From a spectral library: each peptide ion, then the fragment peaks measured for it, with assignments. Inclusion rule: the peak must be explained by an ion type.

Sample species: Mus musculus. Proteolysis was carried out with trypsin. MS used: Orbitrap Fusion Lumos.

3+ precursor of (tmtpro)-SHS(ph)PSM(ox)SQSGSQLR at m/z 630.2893
110.071 : 156 "imm. H"; 175.119 : 253 "y1"; 305.214 : 187 "tag ion"; 348.655 : 169 "b3++"; 392.246 : 307 "b1";
501.311 : 353 "a2"; 529.305 : 374 "b2"; 560.315 : 382 "y5"; 598.327 : 933 "b3-H3PO4"; 647.347 : 791 "y6";
695.380 : 169 "b4-H3PO4"; 758.380 : 142 "y7-NH3"; 775.406 : 439 "y7"; 782.412 : 297 "b5-H3PO4"; 844.426 : 108 "y8-H2O";
845.415 : 73 "y8-NH3"; 862.378 : 382 "b5-H2O"; 862.438 : 1000 "y8"; 929.448 : 119 "b6-H3PO4"; 945.474 : 443 "y9-CH4SO";
1009.473 : 122 "y9"; 1032.507 : 309 "y10-CH4SO"; 1096.505 : 113 "y10"; 1129.560 : 337 "y11-CH4SO"; 1193.557 : 122 "y11";
1262.581 : 92 "y12-H3PO4"; 1399.639 : 81 "y13-H3PO4"
Confidence in the match: 99%

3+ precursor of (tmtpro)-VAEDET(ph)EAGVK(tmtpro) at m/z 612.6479
305.214 : 176 "tag ion"; 404.282 : 150 "b1"; 451.319 : 1000 "y1"; 475.319 : 149 "b2"; 604.362 : 307 "b3";
607.409 : 341 "y3"; 678.446 : 112 "y4"; 701.377 : 30 "b4-H2O"; 719.389 : 305 "b4"; 848.431 : 147 "b5";
931.468 : 359 "b6-H3PO4"; 1060.510 : 194 "b7-H3PO4"; 1131.547 : 56 "b8-H3PO4"
Confidence in the match: 99%

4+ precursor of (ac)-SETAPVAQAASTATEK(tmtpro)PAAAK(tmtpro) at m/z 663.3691
240.134 : 62 "PAA internal"; 241.082 : 312 "b2-H2O"; 259.092 : 86 "b2"; 268.165 : 242 "APV internal"; 271.140 : 128 "AQA internal";
305.214 : 554 "tag ion"; 342.129 : 1000 "b3-H2O"; 360.139 : 151 "b3"; 396.224 : 164 "PVAQ internal"; 413.166 : 249 "b4-H2O";
451.320 : 755 "y1"; 467.261 : 93 "PVAQA internal"; 522.357 : 325 "y2"; 538.298 : 68 "PVAQAA internal"; 593.394 : 193 "y3";
597.395 : 70 "y6++"; 734.436 : 50 "ATEK(tmtpro) internal"; 761.483 : 614 "y5"; 1322.828 : 53 "y7"; 1423.877 : 90 "y8";
1494.912 : 77 "y9"; 1682.995 : 85 "y11"
Confidence in the match: 99%

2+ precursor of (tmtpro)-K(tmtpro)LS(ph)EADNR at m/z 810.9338
175.119 : 166 "y1"; 272.135 : 169 "y2-NH3"; 289.162 : 1000 "y2"; 305.214 : 199 "tag ion"; 475.226 : 154 "y4";
604.267 : 87 "y5"; 673.291 : 34 "y6-H3PO4"; 737.516 : 135 "b1"; 786.373 : 128 "y7-H3PO4"; 1048.664 : 61 "b4-H3PO4";
1234.726 : 419 "b6-H3PO4"
Confidence in the match: 99%

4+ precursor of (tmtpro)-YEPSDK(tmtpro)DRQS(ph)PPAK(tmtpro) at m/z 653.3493
305.214 : 96 "tag ion"; 451.319 : 215 "y1"; 468.277 : 73 "b1"; 522.357 : 73 "y2"; 597.320 : 179 "b2";
619.409 : 323 "y3"; 716.462 : 717 "y4"; 896.432 : 87 "b5"; 1069.643 : 39 "y7-H3PO4"; 1443.759 : 103 "b7";
1599.862 : 89 "b8"; 1699.927 : 36 "a9"; 1727.921 : 61 "b9"; 1796.941 : 1000 "b10-H3PO4"; 1916.083 : 50 "y12-H3PO4";
2610.371 : 173 "precursor"
Confidence in the match: 99%

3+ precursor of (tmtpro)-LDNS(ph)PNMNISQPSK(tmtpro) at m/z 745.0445
200.139 : 62 "NI-CO internal"; 212.103 : 61 "PN internal"; 228.134 : 36 "NI internal"; 246.090 : 35 "NM internal"; 305.214 : 97 "tag ion";
418.298 : 101 "b1"; 451.320 : 460 "y1"; 457.186 : 38 "PNMN internal"; 533.325 : 147 "b2"; 538.352 : 206 "y2";
635.404 : 1000 "y3"; 647.368 : 241 "b3"; 716.389 : 400 "b4-H3PO4"; 813.442 : 58 "b5-H3PO4"; 850.494 : 137 "y5";
927.484 : 523 "b6-H3PO4"; 1025.459 : 86 "b6"; 1058.525 : 184 "b7-H3PO4"; 1156.502 : 64 "b7"; 1172.567 : 143 "b8-H3PO4";
1270.540 : 49 "b8"; 1285.652 : 69 "b9-H3PO4"
Confidence in the match: 99%